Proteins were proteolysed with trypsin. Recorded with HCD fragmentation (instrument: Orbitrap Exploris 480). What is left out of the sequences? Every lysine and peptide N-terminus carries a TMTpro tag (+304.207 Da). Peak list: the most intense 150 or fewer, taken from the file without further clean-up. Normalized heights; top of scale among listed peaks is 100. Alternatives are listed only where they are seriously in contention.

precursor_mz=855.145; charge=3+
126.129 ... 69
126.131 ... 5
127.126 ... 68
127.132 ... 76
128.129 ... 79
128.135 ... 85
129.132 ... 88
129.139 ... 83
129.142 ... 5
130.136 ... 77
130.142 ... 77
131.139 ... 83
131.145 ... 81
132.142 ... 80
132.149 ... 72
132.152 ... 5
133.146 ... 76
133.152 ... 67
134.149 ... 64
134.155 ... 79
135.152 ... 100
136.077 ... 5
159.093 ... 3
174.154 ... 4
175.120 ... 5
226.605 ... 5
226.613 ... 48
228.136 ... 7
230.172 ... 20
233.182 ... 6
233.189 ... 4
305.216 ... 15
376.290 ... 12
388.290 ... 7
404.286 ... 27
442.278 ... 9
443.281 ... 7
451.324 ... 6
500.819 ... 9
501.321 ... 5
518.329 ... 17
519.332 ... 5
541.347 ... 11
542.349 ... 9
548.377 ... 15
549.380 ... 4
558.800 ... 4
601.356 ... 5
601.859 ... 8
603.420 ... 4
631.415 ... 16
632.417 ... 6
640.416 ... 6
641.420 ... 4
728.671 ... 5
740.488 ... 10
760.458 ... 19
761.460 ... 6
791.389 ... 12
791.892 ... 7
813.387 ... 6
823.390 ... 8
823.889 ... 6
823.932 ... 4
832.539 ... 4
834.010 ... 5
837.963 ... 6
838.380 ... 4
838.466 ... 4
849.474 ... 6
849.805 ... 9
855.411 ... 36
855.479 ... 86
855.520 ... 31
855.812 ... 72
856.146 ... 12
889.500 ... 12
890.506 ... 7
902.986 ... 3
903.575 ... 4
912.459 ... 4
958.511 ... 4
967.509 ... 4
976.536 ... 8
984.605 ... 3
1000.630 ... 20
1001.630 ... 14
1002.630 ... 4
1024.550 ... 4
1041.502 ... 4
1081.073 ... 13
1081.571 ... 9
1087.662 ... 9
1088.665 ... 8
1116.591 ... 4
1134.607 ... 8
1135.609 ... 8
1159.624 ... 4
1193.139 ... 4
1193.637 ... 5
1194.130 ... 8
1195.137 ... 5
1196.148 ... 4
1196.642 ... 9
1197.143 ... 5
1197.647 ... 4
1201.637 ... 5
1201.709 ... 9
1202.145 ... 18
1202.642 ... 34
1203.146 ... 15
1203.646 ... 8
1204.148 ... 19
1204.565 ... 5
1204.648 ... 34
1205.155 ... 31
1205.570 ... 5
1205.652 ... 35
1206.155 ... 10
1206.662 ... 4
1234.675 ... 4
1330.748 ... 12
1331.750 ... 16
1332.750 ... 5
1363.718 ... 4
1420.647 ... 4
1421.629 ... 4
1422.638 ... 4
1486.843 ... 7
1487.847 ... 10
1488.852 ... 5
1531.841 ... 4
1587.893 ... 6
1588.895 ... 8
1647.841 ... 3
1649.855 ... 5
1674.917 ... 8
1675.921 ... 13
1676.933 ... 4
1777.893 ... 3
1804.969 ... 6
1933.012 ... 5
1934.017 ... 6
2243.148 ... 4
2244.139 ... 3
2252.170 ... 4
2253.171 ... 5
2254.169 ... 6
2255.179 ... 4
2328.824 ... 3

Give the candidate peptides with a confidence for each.
  VNLEESTGVENSPAGARPK | 99%

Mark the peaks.
126.129 -> reporter, 126.131 -> reporter, 127.126 -> reporter, 127.132 -> reporter, 128.129 -> reporter, 128.135 -> reporter, 129.132 -> reporter, 129.139 -> reporter, 129.142 -> reporter, 130.136 -> reporter, 130.142 -> reporter, 131.139 -> reporter, 131.145 -> reporter, 132.142 -> reporter, 132.149 -> reporter, 132.152 -> reporter, 133.146 -> reporter, 133.152 -> reporter, 134.149 -> reporter, 134.155 -> reporter, 135.152 -> reporter, 305.216 -> intact tag, 376.290 -> a1, 404.286 -> b1, 451.324 -> y1, 500.819 -> y7²⁺, 501.321 -> y7²⁺+i, 518.329 -> b2, 519.332 -> b2+i, 548.377 -> y2, 549.380 -> y2+i, 601.356 -> y9²⁺, 603.420 -> a3, 631.415 -> b3, 632.417 -> b3+i, 760.458 -> b4, 761.460 -> b4+i, 832.539 -> y5, 837.963 -> y14²⁺, 838.466 -> y14²⁺+i, 849.474 -> precursor-NH3³⁺, 849.805 -> precursor-NH3³⁺+i, 889.500 -> b5, 890.506 -> b5+i, 903.575 -> y6, 976.536 -> b6, 1000.630 -> y7, 1001.630 -> y7+i, 1002.630 -> y7+2i, 1087.662 -> y8, 1088.665 -> y8+i, 1116.591 -> b8-H2O, 1134.607 -> b8, 1135.609 -> b8+i, 1201.709 -> y9, 1330.748 -> y10, 1331.750 -> y10+i, 1332.750 -> y10+2i, 1486.843 -> y12, 1487.847 -> y12+i, 1488.852 -> y12+2i, 1587.893 -> y13, 1588.895 -> y13+i, 1674.917 -> y14, 1675.921 -> y14+i, 1676.933 -> y14+2i, 1933.012 -> y16, 1934.017 -> y16+i